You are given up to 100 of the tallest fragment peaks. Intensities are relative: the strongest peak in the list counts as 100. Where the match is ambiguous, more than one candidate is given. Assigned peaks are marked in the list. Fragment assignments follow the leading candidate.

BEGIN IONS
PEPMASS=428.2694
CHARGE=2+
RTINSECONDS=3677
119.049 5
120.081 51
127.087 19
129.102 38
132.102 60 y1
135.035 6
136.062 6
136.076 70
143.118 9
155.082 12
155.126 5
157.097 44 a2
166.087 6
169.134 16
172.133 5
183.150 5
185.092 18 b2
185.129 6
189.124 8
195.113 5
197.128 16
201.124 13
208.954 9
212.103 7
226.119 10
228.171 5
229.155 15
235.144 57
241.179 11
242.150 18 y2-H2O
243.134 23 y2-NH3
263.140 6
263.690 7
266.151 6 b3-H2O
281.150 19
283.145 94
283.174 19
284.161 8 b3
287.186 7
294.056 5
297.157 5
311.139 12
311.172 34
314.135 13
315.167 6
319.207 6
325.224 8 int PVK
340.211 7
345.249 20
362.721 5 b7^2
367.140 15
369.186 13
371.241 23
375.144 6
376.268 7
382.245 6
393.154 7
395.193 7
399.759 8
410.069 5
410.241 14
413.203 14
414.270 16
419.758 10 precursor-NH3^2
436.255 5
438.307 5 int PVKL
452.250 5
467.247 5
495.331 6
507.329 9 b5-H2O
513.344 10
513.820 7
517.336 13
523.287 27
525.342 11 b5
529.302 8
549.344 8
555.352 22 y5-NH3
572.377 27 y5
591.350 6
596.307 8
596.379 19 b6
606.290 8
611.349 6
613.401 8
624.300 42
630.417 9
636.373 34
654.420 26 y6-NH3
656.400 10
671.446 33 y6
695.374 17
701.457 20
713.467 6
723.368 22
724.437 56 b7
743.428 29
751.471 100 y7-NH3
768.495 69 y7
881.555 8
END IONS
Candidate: SPVKLAQL (confidence 99%)
PTMs: none
Precursor mass error: +2.0 ppm
Explained intensity: 34%
Protein: Z-DNA-binding protein 1 (ZBP1, Q9H171)
Organism: Homo sapiens
Order not fixed by the main ion series: K4-L5

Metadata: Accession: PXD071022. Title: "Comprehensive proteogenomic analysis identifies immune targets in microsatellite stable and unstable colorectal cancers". Derived from Homo sapiens. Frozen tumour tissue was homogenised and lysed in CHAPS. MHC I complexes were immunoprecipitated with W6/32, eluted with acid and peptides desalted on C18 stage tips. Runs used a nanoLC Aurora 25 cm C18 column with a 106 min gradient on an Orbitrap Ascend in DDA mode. Experimental condition: material: primary tumor tissue (colon); clinical group: colorectal adenocarcinoma; extract: HLA class I peptides (W6/32 immunoprecipitation). There was no protease digestion in this experiment. The peptides were measured on Orbitrap Ascend.